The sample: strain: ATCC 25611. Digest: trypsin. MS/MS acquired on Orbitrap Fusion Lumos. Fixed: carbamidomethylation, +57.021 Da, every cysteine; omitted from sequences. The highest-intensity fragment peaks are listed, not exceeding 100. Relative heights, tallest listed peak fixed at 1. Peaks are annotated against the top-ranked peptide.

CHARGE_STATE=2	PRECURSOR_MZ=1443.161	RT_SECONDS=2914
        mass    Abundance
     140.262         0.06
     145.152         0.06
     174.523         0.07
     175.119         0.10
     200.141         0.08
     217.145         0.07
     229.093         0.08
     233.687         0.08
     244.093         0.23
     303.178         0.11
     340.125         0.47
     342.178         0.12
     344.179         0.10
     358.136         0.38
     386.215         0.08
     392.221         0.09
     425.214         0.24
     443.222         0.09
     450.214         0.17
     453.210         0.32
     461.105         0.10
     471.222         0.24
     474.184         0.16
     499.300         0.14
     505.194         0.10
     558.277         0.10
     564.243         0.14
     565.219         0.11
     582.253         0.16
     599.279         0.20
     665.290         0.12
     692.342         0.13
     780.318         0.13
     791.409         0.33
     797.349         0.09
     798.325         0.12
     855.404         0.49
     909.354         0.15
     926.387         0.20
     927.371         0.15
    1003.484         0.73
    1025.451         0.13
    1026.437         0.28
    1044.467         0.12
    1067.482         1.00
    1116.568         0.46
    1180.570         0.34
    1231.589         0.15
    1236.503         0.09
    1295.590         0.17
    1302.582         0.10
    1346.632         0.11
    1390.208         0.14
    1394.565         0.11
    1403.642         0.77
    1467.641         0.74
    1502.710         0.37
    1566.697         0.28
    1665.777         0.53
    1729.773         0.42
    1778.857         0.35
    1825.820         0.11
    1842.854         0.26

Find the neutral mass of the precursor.
The expression (m/z − 1.00728) × 2 evaluates to 2884.307 Da.

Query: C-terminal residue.
Arginine, written R.

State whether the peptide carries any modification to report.
Yes; oxidation on M22.

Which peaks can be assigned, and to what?
175.119 y1 | 229.093 int NN | 244.093 b2 | 303.178 y2 | 340.125 b3-H2O | 342.178 int NNL | 358.136 b3 | 386.215 y3-CH4SO | 443.222 a4 | 450.214 y3 | 453.210 b4-H2O | 471.222 b4 | 474.184 int QTDE | 499.300 y4-CH4SO | 505.194 int PDYE | 582.253 b5-NH3 | 599.279 b5 | 692.342 y5 | 791.409 y6-CH4SO | 797.349 b7-H2O | 798.325 b7-NH3 | 855.404 y6 | 926.387 b8-H2O | 927.371 b8-NH3 | 1003.484 y8-CH4SO | 1025.451 b9-H2O | 1026.437 b9-NH3 | 1067.482 y8 | 1116.568 y9-CH4SO | 1180.570 y9 | 1231.589 y10-CH4SO | 1295.590 y10 | 1302.582 b11-NH3 | 1346.632 y11-CH4SO | 1403.642 y12-CH4SO | 1467.641 y12 | 1502.710 y13-CH4SO | 1566.697 y13 | 1665.777 y14-CH4SO | 1729.773 y14 | 1778.857 y15-CH4SO | 1825.820 y15-NH3 | 1842.854 y15

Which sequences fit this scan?
#1 ENNLQTDEVIYVGDDIPDYEIM[Oxidation]QR [99%]